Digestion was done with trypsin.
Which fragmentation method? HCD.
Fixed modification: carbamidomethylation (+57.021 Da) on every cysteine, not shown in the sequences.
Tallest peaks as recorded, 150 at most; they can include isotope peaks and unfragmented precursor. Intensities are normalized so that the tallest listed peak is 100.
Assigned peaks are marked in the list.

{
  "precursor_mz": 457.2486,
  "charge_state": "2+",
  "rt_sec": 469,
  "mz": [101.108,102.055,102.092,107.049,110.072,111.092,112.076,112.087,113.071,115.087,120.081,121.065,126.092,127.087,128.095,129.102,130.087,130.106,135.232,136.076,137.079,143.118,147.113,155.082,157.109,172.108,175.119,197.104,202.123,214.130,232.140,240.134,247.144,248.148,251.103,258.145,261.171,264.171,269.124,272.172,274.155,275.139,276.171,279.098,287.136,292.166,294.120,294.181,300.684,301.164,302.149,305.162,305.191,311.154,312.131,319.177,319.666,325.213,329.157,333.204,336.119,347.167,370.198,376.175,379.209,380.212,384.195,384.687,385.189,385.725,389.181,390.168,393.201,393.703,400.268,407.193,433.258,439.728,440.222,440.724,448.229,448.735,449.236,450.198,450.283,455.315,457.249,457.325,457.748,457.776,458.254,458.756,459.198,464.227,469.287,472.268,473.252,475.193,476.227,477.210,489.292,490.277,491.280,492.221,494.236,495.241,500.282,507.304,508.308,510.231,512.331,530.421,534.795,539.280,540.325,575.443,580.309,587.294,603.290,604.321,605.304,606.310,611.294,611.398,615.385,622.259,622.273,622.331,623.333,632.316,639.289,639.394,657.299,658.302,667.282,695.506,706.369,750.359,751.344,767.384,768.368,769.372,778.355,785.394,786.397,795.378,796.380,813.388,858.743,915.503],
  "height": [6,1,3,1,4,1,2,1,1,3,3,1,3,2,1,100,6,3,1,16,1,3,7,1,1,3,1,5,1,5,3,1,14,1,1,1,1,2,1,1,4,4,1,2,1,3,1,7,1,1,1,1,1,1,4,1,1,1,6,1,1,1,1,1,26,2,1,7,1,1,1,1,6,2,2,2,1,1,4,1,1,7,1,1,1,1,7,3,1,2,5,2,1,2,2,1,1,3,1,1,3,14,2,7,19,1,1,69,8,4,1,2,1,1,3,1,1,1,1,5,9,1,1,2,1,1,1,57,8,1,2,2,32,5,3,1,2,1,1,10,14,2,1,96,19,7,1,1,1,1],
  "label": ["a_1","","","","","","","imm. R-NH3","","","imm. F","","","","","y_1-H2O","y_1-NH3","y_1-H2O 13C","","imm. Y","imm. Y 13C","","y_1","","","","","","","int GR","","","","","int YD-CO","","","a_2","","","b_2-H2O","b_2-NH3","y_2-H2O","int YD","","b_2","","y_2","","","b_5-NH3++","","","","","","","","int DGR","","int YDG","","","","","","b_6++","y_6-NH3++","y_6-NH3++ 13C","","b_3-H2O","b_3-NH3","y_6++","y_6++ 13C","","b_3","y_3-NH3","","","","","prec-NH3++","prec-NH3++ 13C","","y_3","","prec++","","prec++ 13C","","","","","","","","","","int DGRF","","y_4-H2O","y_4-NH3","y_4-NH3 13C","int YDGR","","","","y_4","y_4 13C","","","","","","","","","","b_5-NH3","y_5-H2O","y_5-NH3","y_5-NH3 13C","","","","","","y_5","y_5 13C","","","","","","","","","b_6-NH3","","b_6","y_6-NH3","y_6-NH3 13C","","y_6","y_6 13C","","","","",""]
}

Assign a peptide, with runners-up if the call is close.
KYDGRFK, probability 99%

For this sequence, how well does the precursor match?
The m/z calculates to 457.2482, so the error is +1.0 ppm.